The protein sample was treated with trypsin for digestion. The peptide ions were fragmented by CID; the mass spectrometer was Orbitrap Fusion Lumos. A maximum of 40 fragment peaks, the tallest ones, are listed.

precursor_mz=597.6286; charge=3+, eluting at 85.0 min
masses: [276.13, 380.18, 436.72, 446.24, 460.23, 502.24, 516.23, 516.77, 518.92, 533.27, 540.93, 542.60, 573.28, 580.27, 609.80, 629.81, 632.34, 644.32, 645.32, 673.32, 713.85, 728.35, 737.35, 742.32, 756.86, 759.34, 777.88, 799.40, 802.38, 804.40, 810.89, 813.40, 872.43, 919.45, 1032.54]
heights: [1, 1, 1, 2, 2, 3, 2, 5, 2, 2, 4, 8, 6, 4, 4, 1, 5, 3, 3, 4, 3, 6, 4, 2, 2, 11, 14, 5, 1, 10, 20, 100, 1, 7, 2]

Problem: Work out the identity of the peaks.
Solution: 502.24 = y4 | 573.28 = y5 | 644.32 = y6 | 759.34 = y7 | 380.18 = y7 2+ | 872.43 = y8 | 436.72 = y8 2+ | 580.27 = y11 2+ | 629.81 = y12 2+ | 673.32 = y13 2+ | 737.35 = y14 2+ | 810.89 = y15 2+ | 540.93 = y15 3+ | 446.24 = b4 | 533.27 = b5 | 632.34 = b6 | 919.45 = b9 | 1032.54 = b10 | 713.85 = b14 2+ | 777.88 = b15 2+ | 813.40 = b16 2+ | 742.32 = y7-NH3 | 728.35 = y14-H2O 2+ | 802.38 = y15-NH3 2+ | 804.40 = b16-H2O 2+ | 276.13 = internal FQ

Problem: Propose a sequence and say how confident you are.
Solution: GIFQSVSEAIDAAHQAF [near certain]